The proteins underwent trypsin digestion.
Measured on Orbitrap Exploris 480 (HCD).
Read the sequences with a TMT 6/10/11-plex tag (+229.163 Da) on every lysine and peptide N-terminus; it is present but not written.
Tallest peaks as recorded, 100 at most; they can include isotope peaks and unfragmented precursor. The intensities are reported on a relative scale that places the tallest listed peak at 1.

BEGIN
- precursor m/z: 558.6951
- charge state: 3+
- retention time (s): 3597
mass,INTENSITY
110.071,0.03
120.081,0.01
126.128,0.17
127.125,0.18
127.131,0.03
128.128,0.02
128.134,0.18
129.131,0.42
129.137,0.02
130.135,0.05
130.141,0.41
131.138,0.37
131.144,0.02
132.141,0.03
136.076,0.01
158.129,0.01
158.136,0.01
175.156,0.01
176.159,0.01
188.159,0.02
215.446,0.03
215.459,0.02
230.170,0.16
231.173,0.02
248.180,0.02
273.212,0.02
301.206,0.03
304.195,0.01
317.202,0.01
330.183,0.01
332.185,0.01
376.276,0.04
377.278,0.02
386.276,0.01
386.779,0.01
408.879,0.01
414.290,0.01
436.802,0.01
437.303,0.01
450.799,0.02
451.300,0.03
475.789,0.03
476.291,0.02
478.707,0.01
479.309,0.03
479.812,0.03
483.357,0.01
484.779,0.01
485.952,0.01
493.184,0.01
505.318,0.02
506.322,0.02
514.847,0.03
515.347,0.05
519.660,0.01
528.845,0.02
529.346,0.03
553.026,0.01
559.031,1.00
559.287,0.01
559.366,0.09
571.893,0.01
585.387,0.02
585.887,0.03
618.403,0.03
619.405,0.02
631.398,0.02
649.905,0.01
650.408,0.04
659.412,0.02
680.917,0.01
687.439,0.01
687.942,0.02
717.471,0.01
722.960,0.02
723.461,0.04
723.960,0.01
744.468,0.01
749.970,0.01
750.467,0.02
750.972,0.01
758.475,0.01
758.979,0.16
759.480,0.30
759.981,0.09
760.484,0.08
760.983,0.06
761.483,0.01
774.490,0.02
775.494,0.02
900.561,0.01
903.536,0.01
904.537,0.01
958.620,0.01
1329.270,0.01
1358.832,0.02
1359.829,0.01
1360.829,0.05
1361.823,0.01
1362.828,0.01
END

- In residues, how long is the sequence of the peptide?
  Length: 9 residues.

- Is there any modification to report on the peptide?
  No.

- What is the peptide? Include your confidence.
  1. ALKEGVLEK (99%)

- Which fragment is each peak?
  126.128 reporter, 127.125 reporter, 127.131 reporter, 128.128 reporter, 128.134 reporter, 129.131 reporter, 129.137 reporter, 130.135 reporter, 130.141 reporter, 131.138 reporter, 131.144 reporter, 132.141 reporter isotope, 230.170 whole tag, 231.173 whole tag isotope, 273.212 a1, 301.206 b1, 376.276 y1, 377.278 y1 isotope, 386.276 b3(2+), 386.779 b3(2+) isotope, 414.290 b2, 450.799 b4(2+), 479.309 b5(2+), 479.812 b5(2+) isotope, 505.318 y2, 506.322 y2 isotope, 528.845 b6(2+), 553.026 precursor-17(3+), 585.387 b7(2+), 618.403 y3, 619.405 y3 isotope, 649.905 b8(2+), 687.439 y8(2+), 717.471 y4, 774.490 y5, 903.536 y6